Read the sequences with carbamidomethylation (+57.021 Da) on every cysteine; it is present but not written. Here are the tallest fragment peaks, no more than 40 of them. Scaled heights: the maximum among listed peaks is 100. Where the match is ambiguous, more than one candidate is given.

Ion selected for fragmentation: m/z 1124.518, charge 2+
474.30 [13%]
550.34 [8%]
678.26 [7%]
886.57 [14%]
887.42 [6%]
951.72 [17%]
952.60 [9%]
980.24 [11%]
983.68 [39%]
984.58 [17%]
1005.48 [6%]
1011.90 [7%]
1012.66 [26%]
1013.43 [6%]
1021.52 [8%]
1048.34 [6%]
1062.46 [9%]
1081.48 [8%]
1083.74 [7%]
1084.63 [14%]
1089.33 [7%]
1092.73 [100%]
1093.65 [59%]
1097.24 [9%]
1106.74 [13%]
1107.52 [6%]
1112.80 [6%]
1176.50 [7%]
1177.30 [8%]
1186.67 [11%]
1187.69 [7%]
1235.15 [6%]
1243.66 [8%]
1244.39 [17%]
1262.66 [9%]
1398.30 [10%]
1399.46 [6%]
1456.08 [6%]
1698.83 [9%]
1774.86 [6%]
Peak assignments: y(4) at 474.30 | b(7) at 550.34 | y(6) at 678.26 | y(20)^2+ at 983.68 | b(12) at 1005.48 | y(21)^2+ at 1011.90 | b(13) at 1062.46 | y(11) at 1186.67 | y(11) isotope at 1187.69 | y(12) at 1243.66 | y(17) at 1698.83 | b(20) at 1774.86
Assignment: GPAGPP[+15.9949]GPP[+15.9949]GTSGPP[+15.9949]GLQGM[+15.9949]P[+15.9949]GER
Posterior probability: 0.30
Lower-ranked matches: another sequence or form [0.70]

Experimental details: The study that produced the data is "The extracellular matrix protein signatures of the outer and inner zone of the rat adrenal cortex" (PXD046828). The sample material stems from Rattus norvegicus. Digestion: trypsin. Run on LTQ Orbitrap Velos, fragmented with CID. MS2 resolution: low (0.5 m/z tolerance).